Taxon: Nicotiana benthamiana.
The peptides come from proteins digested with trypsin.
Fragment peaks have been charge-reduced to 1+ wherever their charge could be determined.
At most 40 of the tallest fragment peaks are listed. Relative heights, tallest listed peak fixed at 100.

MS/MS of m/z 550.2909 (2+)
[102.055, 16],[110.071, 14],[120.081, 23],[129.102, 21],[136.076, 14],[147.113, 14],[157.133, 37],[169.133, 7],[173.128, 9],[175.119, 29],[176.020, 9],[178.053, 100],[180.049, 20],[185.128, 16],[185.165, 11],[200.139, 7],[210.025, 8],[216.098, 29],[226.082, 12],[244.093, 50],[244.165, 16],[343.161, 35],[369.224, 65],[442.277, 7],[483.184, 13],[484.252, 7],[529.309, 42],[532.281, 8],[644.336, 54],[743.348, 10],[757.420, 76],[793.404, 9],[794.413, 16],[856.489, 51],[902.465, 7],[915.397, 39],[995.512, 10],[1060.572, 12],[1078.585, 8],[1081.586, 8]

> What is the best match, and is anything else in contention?
NEVIDSPAVR
Probability correct: 99%
Also possible: none found

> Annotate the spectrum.
102.055 Imm-E
175.119 y1
216.098 a2
226.082 b2-H2O
244.093 b2
343.161 b3
442.277 y4
529.309 y5
644.336 y6
757.420 y7
856.489 y8